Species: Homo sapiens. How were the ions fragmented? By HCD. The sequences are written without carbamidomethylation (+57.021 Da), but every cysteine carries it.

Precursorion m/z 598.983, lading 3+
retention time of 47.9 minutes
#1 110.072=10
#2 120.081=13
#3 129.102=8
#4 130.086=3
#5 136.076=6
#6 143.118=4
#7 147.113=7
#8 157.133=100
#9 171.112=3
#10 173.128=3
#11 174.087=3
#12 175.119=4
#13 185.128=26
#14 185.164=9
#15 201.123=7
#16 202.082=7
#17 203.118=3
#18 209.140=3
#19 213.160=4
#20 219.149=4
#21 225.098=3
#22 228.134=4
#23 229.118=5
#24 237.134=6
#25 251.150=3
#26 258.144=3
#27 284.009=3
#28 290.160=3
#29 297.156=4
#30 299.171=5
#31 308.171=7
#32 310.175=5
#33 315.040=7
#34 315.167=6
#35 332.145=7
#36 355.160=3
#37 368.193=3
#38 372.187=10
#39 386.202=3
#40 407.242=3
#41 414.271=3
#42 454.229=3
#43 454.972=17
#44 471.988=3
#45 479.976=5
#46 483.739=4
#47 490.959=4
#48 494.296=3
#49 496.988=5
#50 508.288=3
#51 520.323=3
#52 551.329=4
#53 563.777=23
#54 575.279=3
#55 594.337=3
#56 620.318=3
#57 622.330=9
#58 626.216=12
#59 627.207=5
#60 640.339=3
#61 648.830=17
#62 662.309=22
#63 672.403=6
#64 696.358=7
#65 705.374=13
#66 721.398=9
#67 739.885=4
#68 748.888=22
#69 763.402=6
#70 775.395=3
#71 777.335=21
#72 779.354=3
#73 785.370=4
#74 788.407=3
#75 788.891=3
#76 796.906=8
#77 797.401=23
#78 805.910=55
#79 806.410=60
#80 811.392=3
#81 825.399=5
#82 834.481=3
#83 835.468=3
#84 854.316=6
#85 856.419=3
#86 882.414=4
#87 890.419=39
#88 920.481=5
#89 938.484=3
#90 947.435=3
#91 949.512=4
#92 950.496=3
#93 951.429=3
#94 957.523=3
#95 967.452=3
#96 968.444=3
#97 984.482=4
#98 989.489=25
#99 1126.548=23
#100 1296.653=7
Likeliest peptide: AINSLGIHVLDSSRPTD
Probability: 99%
Molecular formula: C76H127N23O27
Bond coverage: 12 of 16
Marked peaks:
y3 332.15
y5 575.28
y6 662.31
y7 777.34
y8 890.42
y9 989.49
y10 1126.55
y10²⁺ 563.78
y11²⁺ 620.32
y12 1296.65
y12²⁺ 648.83
y13²⁺ 705.37
y14²⁺ 748.89
y15²⁺ 805.91
b2 185.13
b3 299.17
b4 386.20
y14-H2O²⁺ 739.89
y15-H2O²⁺ 796.91
y15-NH3²⁺ 797.40
b4-H2O 368.19
a2 157.13
int(LG-CO) 143.12
int(LG) 171.11
int(SL-CO) 173.13
int(NS-CO) 174.09
int(VL-CO) 185.16
int(SL) 201.12
int(NS) 202.08
int(HV-CO) 209.14
int(VL) 213.16
int(IN) 228.13
int(LD) 229.12
int(HV) 237.13
int(IH) 251.15
int(SLG) 258.14
int(INS-H2O) 297.16
int(GIH) 308.17
int(INS) 315.17
int(NSLG) 372.19
int(GIHV) 407.24
immonium H 110.07
y15²⁺ iso1 806.41